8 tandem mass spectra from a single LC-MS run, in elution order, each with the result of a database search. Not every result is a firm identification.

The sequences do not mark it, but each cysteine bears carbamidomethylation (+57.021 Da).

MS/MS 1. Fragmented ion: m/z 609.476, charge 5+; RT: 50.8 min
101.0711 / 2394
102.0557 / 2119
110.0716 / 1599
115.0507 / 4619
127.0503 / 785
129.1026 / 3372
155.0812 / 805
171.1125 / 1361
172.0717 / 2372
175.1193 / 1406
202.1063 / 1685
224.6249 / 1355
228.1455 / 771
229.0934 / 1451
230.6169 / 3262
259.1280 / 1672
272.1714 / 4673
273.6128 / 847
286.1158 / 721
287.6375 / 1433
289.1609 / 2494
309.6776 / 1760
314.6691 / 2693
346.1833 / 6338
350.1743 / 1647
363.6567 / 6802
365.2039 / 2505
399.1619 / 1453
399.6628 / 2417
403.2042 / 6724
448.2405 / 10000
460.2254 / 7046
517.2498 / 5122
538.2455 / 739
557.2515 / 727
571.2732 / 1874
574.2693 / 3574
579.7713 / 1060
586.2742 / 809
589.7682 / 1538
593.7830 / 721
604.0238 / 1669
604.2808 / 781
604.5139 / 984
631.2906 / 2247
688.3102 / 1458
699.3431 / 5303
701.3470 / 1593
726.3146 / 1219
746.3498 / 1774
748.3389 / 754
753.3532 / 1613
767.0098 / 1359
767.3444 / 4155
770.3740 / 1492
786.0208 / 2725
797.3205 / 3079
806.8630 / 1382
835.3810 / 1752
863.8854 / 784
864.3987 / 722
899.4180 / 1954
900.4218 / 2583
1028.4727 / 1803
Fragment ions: 110.0716 -> imm H | 115.0507 -> int(GG) | 155.0812 -> int(PG) | 171.1125 -> int(GI) | 172.0717 -> int(GGG) | 175.1193 -> y1 | 202.1063 -> y5^2+ | 224.6249 -> b4-98^2+ | 228.1455 -> b2 | 229.0934 -> int(GGGG) | 230.6169 -> y6^2+ | 259.1280 -> y7^2+ | 273.6128 -> b4^2+ | 287.6375 -> y8^2+ | 289.1609 -> y3 | 346.1833 -> y4 | 363.6567 -> b6-18^2+ | 365.2039 -> b3 | 403.2042 -> y5 | 448.2405 -> b4-98 | 460.2254 -> y6 | 517.2498 -> y7 | 574.2693 -> y8 | 631.2906 -> y9 | 688.3102 -> y10 | 726.3146 -> b6-18 | 767.0098 -> b23^3+ | 767.3444 -> y28^3+ | 786.0208 -> b24^3+
Peptide call: RAHT[Phospho]PTPGIYM[Oxidation]GRPTHSGGGGGGGGGGGGGGGGR
Estimated confidence: fairly high
Close rivals: nothing close

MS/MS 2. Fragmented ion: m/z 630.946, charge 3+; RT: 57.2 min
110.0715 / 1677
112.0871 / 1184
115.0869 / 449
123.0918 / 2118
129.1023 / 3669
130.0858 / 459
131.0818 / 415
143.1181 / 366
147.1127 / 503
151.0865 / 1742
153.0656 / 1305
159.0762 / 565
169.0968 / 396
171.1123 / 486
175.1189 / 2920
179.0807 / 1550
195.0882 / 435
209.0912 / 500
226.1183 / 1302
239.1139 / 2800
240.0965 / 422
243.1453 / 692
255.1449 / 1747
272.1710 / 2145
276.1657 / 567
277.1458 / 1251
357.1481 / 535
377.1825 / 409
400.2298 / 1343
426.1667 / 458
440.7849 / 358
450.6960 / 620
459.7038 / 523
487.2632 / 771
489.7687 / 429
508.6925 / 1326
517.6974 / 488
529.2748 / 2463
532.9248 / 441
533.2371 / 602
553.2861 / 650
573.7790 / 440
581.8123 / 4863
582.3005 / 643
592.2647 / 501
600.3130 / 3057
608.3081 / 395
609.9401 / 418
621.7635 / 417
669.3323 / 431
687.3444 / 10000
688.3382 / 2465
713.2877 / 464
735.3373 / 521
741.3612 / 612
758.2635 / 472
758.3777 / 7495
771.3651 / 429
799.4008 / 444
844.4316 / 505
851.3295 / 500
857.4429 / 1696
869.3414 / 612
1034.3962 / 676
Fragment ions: 112.0871 -> imm R-17 | 131.0818 -> int(AS-28) | 143.1181 -> int(VA-28) | 159.0762 -> int(AS) | 171.1123 -> int(VA) | 175.1189 -> y1 | 226.1183 -> b2-17 | 243.1453 -> b2 | 255.1449 -> y2-17 | 272.1710 -> y2 | 357.1481 -> b6^2+ | 400.2298 -> y3 | 508.6925 -> b9-18^2+ | 517.6974 -> b9^2+ | 529.2748 -> y4 | 582.3005 -> y5-18 | 600.3130 -> y5 | 669.3323 -> y6-18 | 687.3444 -> y6 | 713.2877 -> b6 | 741.3612 -> y7-17 | 758.3777 -> y7 | 857.4429 -> y8 | 869.3414 -> b8-18 | 1034.3962 -> b9
Peptide call: NKTS[Phospho]TTSSM[Oxidation]VASAEQPR
Estimated confidence: low
Close rivals: NKT[Phospho]STTSSM[Oxidation]VASAEQPR - very low; NKTST[Phospho]TSSM[Oxidation]VASAEQPR - very low; NKTSTT[Phospho]SSM[Oxidation]VASAEQPR - very low

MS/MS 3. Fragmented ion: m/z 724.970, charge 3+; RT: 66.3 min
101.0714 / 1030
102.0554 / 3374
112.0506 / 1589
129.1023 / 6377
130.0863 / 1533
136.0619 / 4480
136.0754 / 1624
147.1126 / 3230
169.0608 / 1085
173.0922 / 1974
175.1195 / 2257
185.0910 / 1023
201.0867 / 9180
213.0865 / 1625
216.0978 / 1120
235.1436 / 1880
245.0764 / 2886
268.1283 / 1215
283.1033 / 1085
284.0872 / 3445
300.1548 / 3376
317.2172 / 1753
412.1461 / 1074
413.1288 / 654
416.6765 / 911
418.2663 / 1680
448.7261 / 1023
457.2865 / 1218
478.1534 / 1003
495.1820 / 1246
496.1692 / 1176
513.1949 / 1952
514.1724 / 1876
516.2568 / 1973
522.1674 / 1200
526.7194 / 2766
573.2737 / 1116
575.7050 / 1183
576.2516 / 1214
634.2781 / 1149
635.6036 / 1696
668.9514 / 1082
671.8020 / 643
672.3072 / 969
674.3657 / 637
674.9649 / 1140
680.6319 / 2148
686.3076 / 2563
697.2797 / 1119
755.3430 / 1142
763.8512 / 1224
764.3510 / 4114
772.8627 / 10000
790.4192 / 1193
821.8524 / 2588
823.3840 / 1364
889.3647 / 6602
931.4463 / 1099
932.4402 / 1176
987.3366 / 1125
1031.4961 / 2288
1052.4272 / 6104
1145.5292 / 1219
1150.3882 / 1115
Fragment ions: 101.0714 -> a1 | 102.0554 -> imm E | 129.1023 -> y1-18 | 130.0863 -> y1-17 | 147.1126 -> y1 | 169.0608 -> b2-17 | 283.1033 -> b3-18 | 284.0872 -> b3-17 | 317.2172 -> y3 | 412.1461 -> b4-18 | 413.1288 -> b4-17 | 418.2663 -> y4 | 513.1949 -> b5-18 | 514.1724 -> b5-17 | 516.2568 -> y10-98^2+ | 573.2737 -> y11-98^2+ | 697.2797 -> b7-18 | 772.8627 -> y15-98^2+ | 790.4192 -> y7 | 821.8524 -> y15^2+ | 823.3840 -> y16-98^2+ | 1031.4961 -> y10-98 | 1145.5292 -> y11-98
Peptide call: QGDETPSTNNGS[Phospho]DDEKTGLK
Estimated confidence: fairly high
Close rivals: nothing close

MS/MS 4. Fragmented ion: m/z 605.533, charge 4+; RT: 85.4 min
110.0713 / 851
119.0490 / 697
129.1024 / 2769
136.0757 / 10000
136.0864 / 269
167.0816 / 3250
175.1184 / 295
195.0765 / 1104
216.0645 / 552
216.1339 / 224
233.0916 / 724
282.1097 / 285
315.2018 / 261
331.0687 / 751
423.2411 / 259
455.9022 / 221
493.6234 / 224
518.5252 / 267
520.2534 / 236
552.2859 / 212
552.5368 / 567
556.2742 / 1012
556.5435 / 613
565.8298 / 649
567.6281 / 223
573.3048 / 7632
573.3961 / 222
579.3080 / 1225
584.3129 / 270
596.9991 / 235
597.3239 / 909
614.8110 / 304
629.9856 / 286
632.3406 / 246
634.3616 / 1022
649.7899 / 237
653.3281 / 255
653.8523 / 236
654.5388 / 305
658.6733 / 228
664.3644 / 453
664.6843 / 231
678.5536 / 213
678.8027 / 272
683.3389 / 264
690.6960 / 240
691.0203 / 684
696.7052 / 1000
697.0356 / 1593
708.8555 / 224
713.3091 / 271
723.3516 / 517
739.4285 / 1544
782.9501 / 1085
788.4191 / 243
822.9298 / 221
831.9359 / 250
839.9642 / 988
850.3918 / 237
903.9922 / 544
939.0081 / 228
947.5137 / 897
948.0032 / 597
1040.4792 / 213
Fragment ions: 110.0713 -> imm H | 129.1024 -> y1-18 | 136.0757 -> imm Y | 233.0916 -> b2-98 | 315.2018 -> y3 | 331.0687 -> b2 | 455.9022 -> y11^3+ | 565.8298 -> y10-98^2+ | 614.8110 -> y10^2+ | 634.3616 -> y11-98^2+ | 683.3389 -> y11^2+ | 739.4285 -> y13-98^2+ | 782.9501 -> y14-98^2+ | 788.4191 -> y13^2+ | 822.9298 -> y14-18^2+ | 831.9359 -> y14^2+ | 839.9642 -> y15-98^2+ | 903.9922 -> y16-98^2+ | 947.5137 -> y17-98^2+
Peptide call: YS[Phospho]PSQNSPIHHIPSRRS[Phospho]PAK
Estimated confidence: medium
Close rivals: YS[Phospho]PSQNSPIHHIPS[Phospho]RRSPAK - very low

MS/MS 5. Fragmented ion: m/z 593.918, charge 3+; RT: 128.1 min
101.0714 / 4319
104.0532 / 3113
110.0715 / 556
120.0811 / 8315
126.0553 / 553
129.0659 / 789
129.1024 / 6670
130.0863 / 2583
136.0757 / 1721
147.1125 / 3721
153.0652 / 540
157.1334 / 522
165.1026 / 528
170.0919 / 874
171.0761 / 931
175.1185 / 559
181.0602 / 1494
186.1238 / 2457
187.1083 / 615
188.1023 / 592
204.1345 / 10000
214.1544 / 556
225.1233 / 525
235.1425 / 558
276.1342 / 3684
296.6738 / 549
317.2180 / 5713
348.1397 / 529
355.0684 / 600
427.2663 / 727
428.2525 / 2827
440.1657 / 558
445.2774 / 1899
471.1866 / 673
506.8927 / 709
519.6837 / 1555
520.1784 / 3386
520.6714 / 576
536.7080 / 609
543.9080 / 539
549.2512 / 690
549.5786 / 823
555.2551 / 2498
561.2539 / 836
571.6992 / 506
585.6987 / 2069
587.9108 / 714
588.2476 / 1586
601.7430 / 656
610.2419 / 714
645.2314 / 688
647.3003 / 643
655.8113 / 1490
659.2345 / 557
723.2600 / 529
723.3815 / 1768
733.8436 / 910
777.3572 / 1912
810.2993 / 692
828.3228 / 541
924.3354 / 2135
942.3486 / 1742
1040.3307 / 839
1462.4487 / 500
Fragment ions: 101.0714 -> a1 | 104.0532 -> imm M | 120.0811 -> imm F | 129.1024 -> y1-18 | 130.0863 -> y1-17 | 147.1125 -> y1 | 186.1238 -> y2-18 | 187.1083 -> y2-17 | 188.1023 -> a2 | 204.1345 -> y2 | 276.1342 -> int(FQ) | 296.6738 -> y5^2+ | 317.2180 -> y3 | 427.2663 -> y4-18 | 428.2525 -> y4-17 | 445.2774 -> y4 | 520.1784 -> b9-18^2+ | 520.6714 -> b9-17^2+ | 561.2539 -> prec-98^3+ | 585.6987 -> b10-18^2+ | 587.9108 -> prec-18^3+ | 588.2476 -> prec-17^3+ | 647.3003 -> y11-17^2+ | 655.8113 -> y11^2+ | 659.2345 -> b11-18^2+ | 723.2600 -> b12-18^2+ | 723.3815 -> y6 | 733.8436 -> y13-98^2+ | 777.3572 -> y14-98^2+ | 1040.3307 -> b9-17
Peptide call: QSS[Phospho]SSRDDNMFQIGK
Estimated confidence: low
Close rivals: QSSS[Phospho]SRDDNMFQIGK - low; QS[Phospho]SSSRDDNMFQIGK - very low

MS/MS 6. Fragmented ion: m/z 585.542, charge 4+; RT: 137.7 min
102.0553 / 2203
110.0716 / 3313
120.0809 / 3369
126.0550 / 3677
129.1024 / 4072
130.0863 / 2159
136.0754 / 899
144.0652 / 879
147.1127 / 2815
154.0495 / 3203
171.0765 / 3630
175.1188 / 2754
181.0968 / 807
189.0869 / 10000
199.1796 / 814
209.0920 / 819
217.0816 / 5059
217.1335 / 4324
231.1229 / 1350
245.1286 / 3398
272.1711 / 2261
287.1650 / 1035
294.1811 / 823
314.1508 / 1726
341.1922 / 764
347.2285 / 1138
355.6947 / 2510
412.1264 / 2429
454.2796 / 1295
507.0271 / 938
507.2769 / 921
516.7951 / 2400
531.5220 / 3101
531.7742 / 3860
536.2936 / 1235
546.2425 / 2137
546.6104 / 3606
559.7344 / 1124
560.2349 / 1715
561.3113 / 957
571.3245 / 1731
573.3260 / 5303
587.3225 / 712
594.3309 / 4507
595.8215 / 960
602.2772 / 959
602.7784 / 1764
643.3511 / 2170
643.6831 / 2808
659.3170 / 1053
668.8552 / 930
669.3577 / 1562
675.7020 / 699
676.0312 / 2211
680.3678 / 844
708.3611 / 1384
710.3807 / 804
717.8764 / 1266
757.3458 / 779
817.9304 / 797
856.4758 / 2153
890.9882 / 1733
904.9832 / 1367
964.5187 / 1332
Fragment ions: 102.0553 -> imm E | 110.0716 -> imm H | 120.0809 -> imm F | 129.1024 -> y1-18 | 130.0863 -> y1-17 | 147.1127 -> y1 | 189.0869 -> a2 | 217.0816 -> b2 | 287.1650 -> y5^2+ | 347.2285 -> y3 | 355.6947 -> y6^2+ | 412.1264 -> int(PFS[Phospho]) | 454.2796 -> int(PSLR) | 516.7951 -> y9^2+ | 531.5220 -> y18^4+ | 531.7742 -> y18^4+ M+1 | 571.3245 -> y15^3+ | 573.3260 -> y5 | 680.3678 -> int(PSLRPE) | 708.3611 -> y18^3+ | 710.3807 -> y6 | 856.4758 -> y15^2+ | 890.9882 -> y16-98^2+ | 964.5187 -> y17-98^2+
Peptide call: SEPFS[Phospho]PSLRPEPPKHPESIK
Estimated confidence: fairly high
Close rivals: nothing close

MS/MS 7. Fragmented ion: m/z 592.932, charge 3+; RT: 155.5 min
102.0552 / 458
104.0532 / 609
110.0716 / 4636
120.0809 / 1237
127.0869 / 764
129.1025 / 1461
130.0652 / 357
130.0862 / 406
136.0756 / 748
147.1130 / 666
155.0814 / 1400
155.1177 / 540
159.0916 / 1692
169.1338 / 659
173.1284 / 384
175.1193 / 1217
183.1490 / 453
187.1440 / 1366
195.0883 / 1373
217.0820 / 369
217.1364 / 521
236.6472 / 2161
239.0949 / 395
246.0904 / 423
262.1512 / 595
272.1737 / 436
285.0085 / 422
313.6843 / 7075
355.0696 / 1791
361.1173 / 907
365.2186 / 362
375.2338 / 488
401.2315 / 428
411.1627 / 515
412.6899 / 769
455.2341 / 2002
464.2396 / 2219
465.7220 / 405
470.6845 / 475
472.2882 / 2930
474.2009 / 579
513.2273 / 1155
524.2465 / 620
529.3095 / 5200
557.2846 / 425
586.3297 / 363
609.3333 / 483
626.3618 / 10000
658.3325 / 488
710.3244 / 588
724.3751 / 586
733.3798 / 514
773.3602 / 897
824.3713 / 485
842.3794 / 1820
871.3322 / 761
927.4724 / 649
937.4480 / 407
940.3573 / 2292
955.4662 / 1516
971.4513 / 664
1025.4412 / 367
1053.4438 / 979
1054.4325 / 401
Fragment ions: 104.0532 -> imm M | 127.0869 -> int(PG-28) | 155.0814 -> int(PG) | 175.1193 -> y1 | 217.0820 -> int(TD) | 217.1364 -> a2 | 236.6472 -> y4^2+ | 262.1512 -> y2 | 313.6843 -> y6^2+ | 365.2186 -> int(LPGP) | 375.2338 -> y3 | 401.2315 -> b3 | 470.6845 -> b8-98^2+ | 472.2882 -> y4 | 529.3095 -> y5 | 557.2846 -> b5-98 | 609.3333 -> y6-17 | 626.3618 -> y6 | 658.3325 -> b6-98 | 773.3602 -> b7-98 | 871.3322 -> b7 | 940.3573 -> b8-98 | 1053.4438 -> b9-98
Peptide call: LMRSS[Phospho]TDS[Phospho]LPGPISR
Estimated confidence: low
Close rivals: LMRS[Phospho]STDS[Phospho]LPGPISR - very low; LMRSST[Phospho]DS[Phospho]LPGPISR - very low

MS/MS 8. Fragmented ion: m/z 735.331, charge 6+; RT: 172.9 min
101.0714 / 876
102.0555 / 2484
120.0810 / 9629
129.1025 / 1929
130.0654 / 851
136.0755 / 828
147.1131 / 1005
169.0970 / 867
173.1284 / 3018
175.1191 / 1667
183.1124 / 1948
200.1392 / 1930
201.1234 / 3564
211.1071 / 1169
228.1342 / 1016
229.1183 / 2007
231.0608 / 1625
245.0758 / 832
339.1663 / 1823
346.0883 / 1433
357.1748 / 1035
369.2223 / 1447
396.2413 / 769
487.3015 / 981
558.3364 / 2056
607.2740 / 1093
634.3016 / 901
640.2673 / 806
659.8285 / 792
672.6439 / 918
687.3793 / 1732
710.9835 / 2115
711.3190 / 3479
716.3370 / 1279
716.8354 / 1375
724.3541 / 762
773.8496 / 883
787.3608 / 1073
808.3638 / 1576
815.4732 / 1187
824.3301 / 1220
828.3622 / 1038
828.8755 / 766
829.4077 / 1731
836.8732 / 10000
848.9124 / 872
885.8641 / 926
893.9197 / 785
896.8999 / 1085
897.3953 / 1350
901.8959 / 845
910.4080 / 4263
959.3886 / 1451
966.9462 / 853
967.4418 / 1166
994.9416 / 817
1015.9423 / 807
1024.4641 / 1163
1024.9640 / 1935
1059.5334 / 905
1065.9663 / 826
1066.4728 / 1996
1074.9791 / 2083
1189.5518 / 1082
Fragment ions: 101.0714 -> a1 | 102.0555 -> imm E | 120.0810 -> imm F | 169.0970 -> int(PA) | 175.1191 -> y1 | 200.1392 -> a2 | 201.1234 -> int(VE-28) | 211.1071 -> b2-17 | 228.1342 -> b2 | 229.1183 -> int(VE) | 231.0608 -> int(DD) | 245.0758 -> int(ED) | 339.1663 -> b3-18 | 346.0883 -> int(DDD) | 357.1748 -> b3 | 487.3015 -> y4 | 558.3364 -> y5 | 687.3793 -> y6 | 716.3370 -> y12^2+ | 716.8354 -> y12^2+ M+1 | 773.8496 -> y13^2+ | 808.3638 -> y14-98^2+ | 815.4732 -> y7 | 829.4077 -> b16-17^2+ | 836.8732 -> y15-98^2+ | 885.8641 -> y15^2+ | 893.9197 -> b17-17^2+ | 910.4080 -> y16-98^2+ | 959.3886 -> y16^2+ | 966.9462 -> y17-98^2+ | 967.4418 -> y17-98^2+ M+1 | 1015.9423 -> y17^2+ | 1024.4641 -> y18-98^2+ | 1024.9640 -> y18-98^2+ M+1 | 1059.5334 -> y9 | 1065.9663 -> b20-18^2+ | 1066.4728 -> b20-17^2+ | 1074.9791 -> b20^2+
Peptide call: QVEPPAKKPATPAEDDEDDDIDLFGS[Phospho]DNEEEDKEAAQLR
Estimated confidence: fairly high
Close rivals: nothing close

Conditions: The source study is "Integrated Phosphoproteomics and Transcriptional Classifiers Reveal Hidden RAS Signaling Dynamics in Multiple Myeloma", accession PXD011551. The origin of the sample is Homo sapiens. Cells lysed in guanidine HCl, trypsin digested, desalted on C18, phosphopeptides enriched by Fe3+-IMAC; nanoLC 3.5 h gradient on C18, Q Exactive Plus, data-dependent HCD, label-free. Recorded for this sample: health: multiple myeloma; strain: MM.1S; extract: phosphopeptide enrichment (Fe3+-IMAC). Enzyme: trypsin. Acquisition: HCD on Q Exactive Plus.